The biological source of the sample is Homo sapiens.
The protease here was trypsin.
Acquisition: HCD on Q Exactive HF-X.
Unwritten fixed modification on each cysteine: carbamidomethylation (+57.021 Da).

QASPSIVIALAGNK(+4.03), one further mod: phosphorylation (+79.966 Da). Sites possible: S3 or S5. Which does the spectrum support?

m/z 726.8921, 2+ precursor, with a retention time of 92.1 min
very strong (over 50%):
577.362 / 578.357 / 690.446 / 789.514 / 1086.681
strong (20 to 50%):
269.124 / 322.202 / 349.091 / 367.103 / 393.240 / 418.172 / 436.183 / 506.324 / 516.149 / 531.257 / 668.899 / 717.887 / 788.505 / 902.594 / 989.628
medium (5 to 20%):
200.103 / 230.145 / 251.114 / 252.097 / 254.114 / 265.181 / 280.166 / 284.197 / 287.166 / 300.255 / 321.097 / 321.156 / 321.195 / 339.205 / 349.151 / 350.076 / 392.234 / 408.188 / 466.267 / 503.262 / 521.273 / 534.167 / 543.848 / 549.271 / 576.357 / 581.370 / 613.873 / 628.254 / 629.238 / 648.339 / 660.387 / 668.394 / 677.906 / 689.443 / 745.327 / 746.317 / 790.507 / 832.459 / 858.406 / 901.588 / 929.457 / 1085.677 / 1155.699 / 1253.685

Assigned site S3: QAS(+79.97)PSIVIALAGNK(+4.03). Putting the modification on S3 matches b3 at 367.103, y10 at 989.628 and y11 at 1086.681; putting it on S5 does not.

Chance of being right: 0.99
Peaks accounted for:
  789.514 y8
  1086.681 y11
  690.446 y7
  577.362 y6
  578.357 y12-H3PO4++
  393.240 y4
  902.594 y9
  322.202 y3
  717.887 parent-H2O++
  989.628 y10
  349.091 b3-H2O
  506.324 y5
  269.124 b3-H3PO4
  367.103 b3
  200.103 b2
  1155.699 y12-H3PO4
  677.906 parent-H3PO4++
  265.181 y2
  543.848 y11++
  350.076 b3-NH3
  581.370 int PSIVIA
  534.167 b5-NH3
  858.406 b8-H2O
  746.317 b7-NH3
  929.457 b9-H2O
  613.873 y13-H3PO4++
  745.327 b7-H2O
  284.197 int VIA
  1253.685 y12